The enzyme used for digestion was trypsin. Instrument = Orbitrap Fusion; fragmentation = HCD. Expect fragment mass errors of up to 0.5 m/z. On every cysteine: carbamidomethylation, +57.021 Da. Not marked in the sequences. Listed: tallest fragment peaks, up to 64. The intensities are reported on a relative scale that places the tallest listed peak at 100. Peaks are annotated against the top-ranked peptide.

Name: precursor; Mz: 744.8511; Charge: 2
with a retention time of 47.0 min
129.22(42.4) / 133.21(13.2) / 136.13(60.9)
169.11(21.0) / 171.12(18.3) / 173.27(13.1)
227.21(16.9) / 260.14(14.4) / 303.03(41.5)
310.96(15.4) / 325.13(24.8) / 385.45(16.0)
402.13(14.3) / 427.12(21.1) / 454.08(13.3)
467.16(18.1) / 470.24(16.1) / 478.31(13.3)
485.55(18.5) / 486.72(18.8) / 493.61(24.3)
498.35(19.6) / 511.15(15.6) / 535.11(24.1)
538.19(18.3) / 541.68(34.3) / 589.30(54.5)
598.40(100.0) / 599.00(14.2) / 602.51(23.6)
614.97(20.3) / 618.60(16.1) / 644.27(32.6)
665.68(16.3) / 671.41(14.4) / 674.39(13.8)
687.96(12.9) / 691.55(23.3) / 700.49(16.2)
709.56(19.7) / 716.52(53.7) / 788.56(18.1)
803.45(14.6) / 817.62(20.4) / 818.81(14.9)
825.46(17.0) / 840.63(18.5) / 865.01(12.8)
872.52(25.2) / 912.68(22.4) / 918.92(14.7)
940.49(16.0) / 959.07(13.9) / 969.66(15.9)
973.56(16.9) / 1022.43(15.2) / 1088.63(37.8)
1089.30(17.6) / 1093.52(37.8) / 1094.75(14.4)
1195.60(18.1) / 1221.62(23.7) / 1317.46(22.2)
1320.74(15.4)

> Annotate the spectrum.
169.11 -> b2, 467.16 -> b5, 674.39 -> y6-NH3, 691.55 -> y6, 709.56 -> y13^2, 803.45 -> y7-NH3, 1022.43 -> y9, 1093.52 -> y10, 1221.62 -> y11, 1320.74 -> y12

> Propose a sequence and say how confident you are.
APVQADSEGMWAAR [high, 98%]

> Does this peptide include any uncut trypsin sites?
Zero missed sites.

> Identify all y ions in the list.
y6, y9, y10, y11, y12 and y13.

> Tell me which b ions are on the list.
b2 and b5.